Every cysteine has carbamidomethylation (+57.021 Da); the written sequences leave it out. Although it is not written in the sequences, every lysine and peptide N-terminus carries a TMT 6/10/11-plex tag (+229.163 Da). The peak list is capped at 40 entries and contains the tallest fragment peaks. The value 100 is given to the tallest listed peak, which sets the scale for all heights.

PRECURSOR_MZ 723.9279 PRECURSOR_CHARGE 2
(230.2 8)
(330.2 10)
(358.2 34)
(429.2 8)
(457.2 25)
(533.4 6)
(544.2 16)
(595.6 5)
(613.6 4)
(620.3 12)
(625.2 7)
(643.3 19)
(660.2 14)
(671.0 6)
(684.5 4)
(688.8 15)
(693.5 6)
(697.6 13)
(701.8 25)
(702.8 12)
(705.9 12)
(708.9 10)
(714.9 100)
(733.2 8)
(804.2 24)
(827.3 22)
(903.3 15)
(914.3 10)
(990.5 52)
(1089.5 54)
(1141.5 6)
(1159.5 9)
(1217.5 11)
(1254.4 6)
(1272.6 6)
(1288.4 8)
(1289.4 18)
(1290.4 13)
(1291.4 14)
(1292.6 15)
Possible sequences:
#1 QVSVALSSGTIR (99%)
Modifications: only the fixed ones
Elemental formula: C59[13C]4H112N17[15N]O20
Share of listed intensity explained: 57%
Bonds covered: 8 of 11
Protein match: NudC domain-containing protein 3 (Nudcd3, Q8R1N4)
Protein positions: 216-227
Stretches of unproven order: A5-L6, S8-T10
Annotated peaks: a(1) at 330.2 | b(1) at 358.2 | y(4)-NH3 or a(2) at 429.2 | b(2) at 457.2 | y(5) at 533.4 | b(3) at 544.2 | y(6) at 620.3 | b(4)-H2O at 625.2 | b(4) at 643.3 | p-H2O++ at 714.9 | y(9) at 903.3 | y(10) at 990.5 | y(11) at 1089.5 | b(10)-H2O at 1141.5 | b(10) at 1159.5 | b(11) at 1272.6

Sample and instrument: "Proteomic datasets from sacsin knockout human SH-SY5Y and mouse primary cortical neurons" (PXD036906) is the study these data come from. Sample from Mus musculus. Proteins were subjected to digestion with trypsin. For these spectra the fragmentation method was CID. Fragment m/z values are accurate only to about 0.5.